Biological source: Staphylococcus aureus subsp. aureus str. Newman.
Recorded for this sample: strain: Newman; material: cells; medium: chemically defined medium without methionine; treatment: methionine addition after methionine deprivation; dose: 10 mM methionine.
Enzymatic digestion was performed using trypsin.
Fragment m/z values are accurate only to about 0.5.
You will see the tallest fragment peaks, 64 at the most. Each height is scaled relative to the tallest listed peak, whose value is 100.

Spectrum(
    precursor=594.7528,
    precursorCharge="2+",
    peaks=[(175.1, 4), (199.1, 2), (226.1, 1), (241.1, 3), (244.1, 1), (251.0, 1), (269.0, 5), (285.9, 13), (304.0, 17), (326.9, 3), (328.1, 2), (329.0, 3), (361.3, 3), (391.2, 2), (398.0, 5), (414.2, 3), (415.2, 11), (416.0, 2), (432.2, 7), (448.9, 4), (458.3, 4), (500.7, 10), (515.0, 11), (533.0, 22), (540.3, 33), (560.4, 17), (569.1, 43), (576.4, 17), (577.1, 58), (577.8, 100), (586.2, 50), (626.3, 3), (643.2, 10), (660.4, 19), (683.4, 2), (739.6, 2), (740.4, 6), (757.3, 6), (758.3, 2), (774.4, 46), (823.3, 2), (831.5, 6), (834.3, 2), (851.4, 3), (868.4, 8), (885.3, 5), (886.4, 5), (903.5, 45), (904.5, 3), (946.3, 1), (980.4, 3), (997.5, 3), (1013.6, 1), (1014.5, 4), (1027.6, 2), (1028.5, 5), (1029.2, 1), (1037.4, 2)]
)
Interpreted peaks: 175.1 [y1], 269.0 [b2-NH3], 285.9 [b2], 304.0 [y2], 398.0 [b3-NH3], 414.2 [y3-H2O], 415.2 [b3], 416.0 [b3 isotope], 432.2 [y3], 586.2 [precursor-H2O++], 626.3 [b5-NH3], 643.2 [b5], 660.4 [y5], 774.4 [y6], 868.4 [b7-NH3], 903.5 [y7], 904.5 [y7 isotope], 997.5 [b8-NH3], 1014.5 [b8]
Proposed peptide: [+57.0215]-NNENNNQER
Assignment confidence: 50%
Could also be: none